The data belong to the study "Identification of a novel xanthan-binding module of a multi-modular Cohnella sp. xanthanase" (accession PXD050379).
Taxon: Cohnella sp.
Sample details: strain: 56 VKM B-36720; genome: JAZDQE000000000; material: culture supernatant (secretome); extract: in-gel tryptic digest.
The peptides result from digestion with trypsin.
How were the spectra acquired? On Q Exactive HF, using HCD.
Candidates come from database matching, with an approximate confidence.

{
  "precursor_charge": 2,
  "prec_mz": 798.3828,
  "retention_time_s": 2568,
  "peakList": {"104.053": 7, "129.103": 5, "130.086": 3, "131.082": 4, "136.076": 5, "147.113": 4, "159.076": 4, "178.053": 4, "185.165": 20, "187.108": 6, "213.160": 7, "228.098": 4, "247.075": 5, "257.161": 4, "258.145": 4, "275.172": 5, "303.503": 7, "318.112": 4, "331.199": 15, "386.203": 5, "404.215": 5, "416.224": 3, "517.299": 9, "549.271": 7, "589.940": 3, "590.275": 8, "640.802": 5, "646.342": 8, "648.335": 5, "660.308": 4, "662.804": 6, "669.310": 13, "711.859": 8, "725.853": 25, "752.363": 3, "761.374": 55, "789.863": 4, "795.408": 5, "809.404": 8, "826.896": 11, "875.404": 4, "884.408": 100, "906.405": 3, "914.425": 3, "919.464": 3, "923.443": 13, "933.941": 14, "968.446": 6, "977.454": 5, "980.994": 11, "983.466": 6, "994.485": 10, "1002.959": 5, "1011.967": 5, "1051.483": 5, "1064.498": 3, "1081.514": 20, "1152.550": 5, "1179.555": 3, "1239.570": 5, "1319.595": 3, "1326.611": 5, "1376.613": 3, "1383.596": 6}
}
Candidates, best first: {"VIDGNNGMFVAM(ox)PSK": "near certain, 99%"}
Modified residues: oxidation on M12
Formula: C68H110N18O22S2
Error: +1.7 ppm
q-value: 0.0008
Precursor neutral mass: 1594.751 Da
Stretches of unproven order: V1-I2, D3-N6, G7-M8, A11-M12, P13-S14
Fragment ions: 147.113 y1+, 331.199 y3+, 549.271 y5+, 648.335 y6+, 795.408 y7+, 983.466 y9+, 1383.596 y13+, 213.160 b2+, 129.103 y1-H2O+, 130.086 y1-NH3+, 919.464 y9-CH4SO+, 185.165 a2+, 789.863 precursor-NH3++, 104.053 M immonium
Looks chimeric with: TSARPGQSEHQTGLAMDVSSASANYELEQK, 4+, precursor 798.88. Ions: 275.172 y2+, 404.215 y3+, 416.224 b4+, 517.299 y4+, 646.342 y5+, 809.404 y6+, 923.443 y7+, 994.485 y8+, 1081.514 y9+, 1152.550 y10+, 1179.555 b11+, 1326.611 y12+